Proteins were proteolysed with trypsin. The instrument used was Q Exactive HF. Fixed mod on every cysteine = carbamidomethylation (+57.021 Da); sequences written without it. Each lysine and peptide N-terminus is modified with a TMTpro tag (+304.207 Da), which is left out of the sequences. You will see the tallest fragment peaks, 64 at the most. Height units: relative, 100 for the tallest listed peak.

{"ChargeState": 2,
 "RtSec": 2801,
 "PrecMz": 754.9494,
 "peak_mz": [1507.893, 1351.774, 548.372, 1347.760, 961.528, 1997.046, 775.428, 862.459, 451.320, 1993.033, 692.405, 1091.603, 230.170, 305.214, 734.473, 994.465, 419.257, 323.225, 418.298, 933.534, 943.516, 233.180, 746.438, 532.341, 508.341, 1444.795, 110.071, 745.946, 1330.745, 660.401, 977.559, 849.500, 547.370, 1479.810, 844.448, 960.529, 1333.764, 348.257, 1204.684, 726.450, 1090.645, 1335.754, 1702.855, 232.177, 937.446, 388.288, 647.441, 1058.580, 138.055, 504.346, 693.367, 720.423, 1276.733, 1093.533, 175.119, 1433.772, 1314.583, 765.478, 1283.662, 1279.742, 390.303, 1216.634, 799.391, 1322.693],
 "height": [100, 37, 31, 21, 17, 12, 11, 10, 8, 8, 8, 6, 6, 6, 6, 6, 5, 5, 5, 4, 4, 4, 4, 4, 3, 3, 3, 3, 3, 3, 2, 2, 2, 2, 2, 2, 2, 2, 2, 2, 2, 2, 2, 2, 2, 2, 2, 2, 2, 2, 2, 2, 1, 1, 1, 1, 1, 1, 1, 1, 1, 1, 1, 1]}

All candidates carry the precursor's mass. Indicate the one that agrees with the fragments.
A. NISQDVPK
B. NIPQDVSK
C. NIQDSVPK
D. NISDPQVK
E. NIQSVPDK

Selected: C, NIQDSVPK. The number of matched b and y ions is 10 for A, 6 for B, 14 for C, 6 for D and 8 for E.

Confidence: 0.99
Identified fragments:
* 305.214 = intact tag
* 419.257 = b1
* 451.320 = y1
* 504.346 = a2
* 532.341 = b2
* 548.372 = y2
* 647.441 = y3
* 660.401 = b3
* 734.473 = y4
* 745.946 = p-H2O++
* 746.438 = p-NH3++
* 775.428 = b4
* 844.448 = b5-H2O
* 849.500 = y5
* 862.459 = b5
* 933.534 = a6
* 943.516 = b6-H2O
* 960.529 = y6-NH3
* 961.528 = b6
* 977.559 = y6
* 1058.580 = b7
* 1090.645 = y7